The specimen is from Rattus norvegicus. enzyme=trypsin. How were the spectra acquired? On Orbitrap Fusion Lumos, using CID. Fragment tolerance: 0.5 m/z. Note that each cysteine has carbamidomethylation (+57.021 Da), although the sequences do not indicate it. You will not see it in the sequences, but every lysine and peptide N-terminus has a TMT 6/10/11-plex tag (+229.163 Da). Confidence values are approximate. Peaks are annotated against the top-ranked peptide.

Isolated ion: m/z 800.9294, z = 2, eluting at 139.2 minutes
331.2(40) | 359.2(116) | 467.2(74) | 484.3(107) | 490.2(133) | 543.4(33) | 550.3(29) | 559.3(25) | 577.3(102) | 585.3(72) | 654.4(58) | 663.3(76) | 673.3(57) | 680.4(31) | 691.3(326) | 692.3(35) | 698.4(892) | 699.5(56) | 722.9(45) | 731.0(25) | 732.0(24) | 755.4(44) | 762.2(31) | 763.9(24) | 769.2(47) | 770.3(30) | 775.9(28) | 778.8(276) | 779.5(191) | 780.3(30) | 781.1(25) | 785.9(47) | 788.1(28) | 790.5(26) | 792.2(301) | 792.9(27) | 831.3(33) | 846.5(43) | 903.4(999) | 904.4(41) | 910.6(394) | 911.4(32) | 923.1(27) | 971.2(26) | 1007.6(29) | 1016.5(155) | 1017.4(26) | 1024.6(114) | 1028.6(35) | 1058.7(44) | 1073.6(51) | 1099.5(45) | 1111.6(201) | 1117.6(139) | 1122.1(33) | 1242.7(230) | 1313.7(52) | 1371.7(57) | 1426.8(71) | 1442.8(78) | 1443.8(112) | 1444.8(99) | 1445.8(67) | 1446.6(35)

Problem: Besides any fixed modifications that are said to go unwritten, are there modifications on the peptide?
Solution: Negative.

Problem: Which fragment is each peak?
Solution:
y4	484.3
y5	585.3
y6	698.4
y8	910.6
y9	1024.6
y10	1111.6
y11	1242.7
b1	359.2
b2	490.2
b3	577.3
b4	691.3
b6	903.4
b7	1016.5
b8	1117.6
b10	1313.7
b11	1426.8
y4-NH3	467.2
y6-H2O	680.4
y9-NH3	1007.6
b3-H2O	559.3
b4-H2O	673.3
b8-H2O	1099.5
a1	331.2
a4	663.3
parent-H2O^2	792.2
b4 iso1	692.3
y6 iso1	699.5
b6 iso1	904.4
y8 iso1	911.4
b7 iso1	1017.4

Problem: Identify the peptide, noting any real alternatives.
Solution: EMSNPDITPVLR
Match confidence: high, 99%